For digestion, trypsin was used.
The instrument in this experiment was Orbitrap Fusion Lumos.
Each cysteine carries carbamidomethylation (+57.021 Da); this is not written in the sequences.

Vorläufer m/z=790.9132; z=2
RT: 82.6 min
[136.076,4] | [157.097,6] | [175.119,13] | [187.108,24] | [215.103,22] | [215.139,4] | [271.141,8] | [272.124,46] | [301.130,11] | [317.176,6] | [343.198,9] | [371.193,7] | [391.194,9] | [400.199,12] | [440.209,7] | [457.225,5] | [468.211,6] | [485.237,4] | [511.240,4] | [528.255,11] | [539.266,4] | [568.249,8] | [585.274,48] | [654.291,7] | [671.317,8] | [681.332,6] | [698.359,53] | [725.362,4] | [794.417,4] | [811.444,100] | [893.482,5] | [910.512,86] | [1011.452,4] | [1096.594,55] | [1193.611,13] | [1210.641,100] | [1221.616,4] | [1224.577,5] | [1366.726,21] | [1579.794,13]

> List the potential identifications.
DVGVNWVILGHSER, probability 99%

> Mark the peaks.
157.097 is internal-VG, 175.119 is y1, 187.108 is a2, 215.103 is b2, 271.141 is internal-GVN, 272.124 is b3, 301.130 is internal-NW, 343.198 is a4, 371.193 is b4, 391.194 is y3, 400.199 is internal-VNW, 468.211 is b5-NH3, 485.237 is b5, 528.255 is y4, 568.249 is y5-NH3, 585.274 is y5, 654.291 is b6-NH3, 671.317 is b6, 681.332 is y6-NH3, 698.359 is y6, 794.417 is y7-NH3, 811.444 is y7, 893.482 is y8-NH3, 910.512 is y8, 1096.594 is y9, 1193.611 is y10-NH3, 1210.641 is y10, 1366.726 is y12

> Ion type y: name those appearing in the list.
y1, y3, y4, y5, y6, y7, y8, y9, y10 and y12.

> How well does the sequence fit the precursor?
From the calculated m/z, 790.9126, an error of +0.7 ppm follows.

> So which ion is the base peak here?
The signal at m/z 1210.641 is annotated y10: the last 10 residues (NWVILGHSER), charge 1+.

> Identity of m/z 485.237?
Identity of m/z 485.237: b5 - the first 5 residues (DVGVN), charge 1+.